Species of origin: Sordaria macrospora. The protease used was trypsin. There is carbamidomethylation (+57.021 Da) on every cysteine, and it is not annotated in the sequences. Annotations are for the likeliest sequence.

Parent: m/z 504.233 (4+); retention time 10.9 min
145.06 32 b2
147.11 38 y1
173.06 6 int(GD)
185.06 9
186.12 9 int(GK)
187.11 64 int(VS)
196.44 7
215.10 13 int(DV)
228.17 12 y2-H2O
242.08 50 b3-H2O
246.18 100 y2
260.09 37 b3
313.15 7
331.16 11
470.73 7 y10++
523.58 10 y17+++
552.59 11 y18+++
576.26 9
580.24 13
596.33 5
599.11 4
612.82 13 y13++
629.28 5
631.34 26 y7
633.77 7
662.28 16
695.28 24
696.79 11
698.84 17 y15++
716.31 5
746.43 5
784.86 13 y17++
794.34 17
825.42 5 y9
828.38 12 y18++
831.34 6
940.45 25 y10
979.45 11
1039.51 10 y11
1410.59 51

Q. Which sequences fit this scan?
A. GSDVSGDGDGKVN[+0.9840]GHGGGVDVK
Confidence: confident

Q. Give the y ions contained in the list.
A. y1, y2, y7, y9, y10, y11, y13, y15, y17 and y18.

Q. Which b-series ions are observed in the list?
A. b2 and b3.

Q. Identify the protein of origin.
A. BTB domain-containing protein (SMACR_07310, A0A8S8ZHR1), residues 1529 to 1550.